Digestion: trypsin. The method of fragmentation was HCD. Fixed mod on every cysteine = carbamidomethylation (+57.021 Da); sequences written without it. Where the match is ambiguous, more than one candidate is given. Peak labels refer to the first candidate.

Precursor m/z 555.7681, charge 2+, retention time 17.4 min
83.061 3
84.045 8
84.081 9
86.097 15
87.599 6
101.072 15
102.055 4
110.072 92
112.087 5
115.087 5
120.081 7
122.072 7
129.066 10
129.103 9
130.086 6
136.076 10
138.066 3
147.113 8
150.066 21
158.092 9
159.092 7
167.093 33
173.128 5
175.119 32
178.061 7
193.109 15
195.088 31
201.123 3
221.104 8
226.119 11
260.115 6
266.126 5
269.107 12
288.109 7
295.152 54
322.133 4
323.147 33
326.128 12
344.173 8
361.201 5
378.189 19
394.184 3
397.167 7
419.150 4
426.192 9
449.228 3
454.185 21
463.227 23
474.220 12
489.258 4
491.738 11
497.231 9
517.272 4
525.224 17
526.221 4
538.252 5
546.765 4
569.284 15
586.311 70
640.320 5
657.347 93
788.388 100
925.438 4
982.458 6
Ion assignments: 788.39 -> y(6), 657.35 -> y(5), 110.07 -> Imm-H, 586.31 -> y(4), 295.15 -> a(4), 167.09 -> int(GH-CO), 323.15 -> b(4), 175.12 -> y(1), 195.09 -> int(GH), 463.23 -> y(7)++, 454.19 -> b(5), 525.22 -> b(6), 101.07 -> a(2), 569.28 -> y(4)-NH3, 326.13 -> int(GHM), 269.11 -> int(HM), 226.12 -> int(PQ), 491.74 -> y(8)++, 129.07 -> b(2), 497.23 -> a(6), 426.19 -> a(5), 158.09 -> a(3), 84.05 -> Imm-Q-NH3, 344.17 -> y(2)-NH3, 159.09 -> Imm-W, 397.17 -> int(AGHM), 361.20 -> y(2), 112.09 -> Imm-R-NH3, 640.32 -> y(5)-NH3, 266.13 -> int(AGH), 546.77 -> precursor-H2O++, 489.26 -> y(3)
Candidate: GAGHMAPQWR
Reliability: 0.99
Other contenders: none found
PTMs: none | Chemical formula: C48H71N17O12S | Calculated mass: 1109.5189 Da | Mass error: +2.5 ppm | Measured neutral mass: 1109.522 Da